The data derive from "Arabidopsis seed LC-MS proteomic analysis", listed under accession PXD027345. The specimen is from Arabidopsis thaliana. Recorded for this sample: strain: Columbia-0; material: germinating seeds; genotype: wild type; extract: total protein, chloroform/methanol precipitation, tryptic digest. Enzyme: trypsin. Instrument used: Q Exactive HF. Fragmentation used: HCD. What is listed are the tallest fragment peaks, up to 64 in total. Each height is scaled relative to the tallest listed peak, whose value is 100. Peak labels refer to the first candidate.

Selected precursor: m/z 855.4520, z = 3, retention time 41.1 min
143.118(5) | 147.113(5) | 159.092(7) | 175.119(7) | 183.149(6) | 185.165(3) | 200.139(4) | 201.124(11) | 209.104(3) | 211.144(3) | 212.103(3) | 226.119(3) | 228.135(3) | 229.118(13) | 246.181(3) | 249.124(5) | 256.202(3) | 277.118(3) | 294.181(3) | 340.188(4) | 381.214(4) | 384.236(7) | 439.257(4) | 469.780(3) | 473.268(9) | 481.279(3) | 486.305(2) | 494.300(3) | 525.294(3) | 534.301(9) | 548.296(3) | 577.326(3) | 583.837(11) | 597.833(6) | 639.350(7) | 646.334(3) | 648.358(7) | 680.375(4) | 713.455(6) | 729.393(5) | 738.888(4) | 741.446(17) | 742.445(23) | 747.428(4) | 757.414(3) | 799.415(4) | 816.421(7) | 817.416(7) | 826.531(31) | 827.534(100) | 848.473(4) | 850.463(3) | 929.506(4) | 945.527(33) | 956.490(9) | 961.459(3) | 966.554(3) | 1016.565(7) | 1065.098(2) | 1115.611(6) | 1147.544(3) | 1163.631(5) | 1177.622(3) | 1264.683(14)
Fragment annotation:
ion	m/z
y1 +K	147.113
y2 +V	246.181
y5 +TTE	577.326
y7 +GL	747.428
y8 +T	848.473
y9 +P	945.527
y9²⁺	473.268
y10 +A	1016.565
y11 +F	1163.631
y12 +T	1264.683
b2 +VE	229.118
b7	817.416
a2	201.124
ID: VETGMIK[+58.0055]PGMVVTFAPTGLTTEVK (35%); else another sequence or form (65%)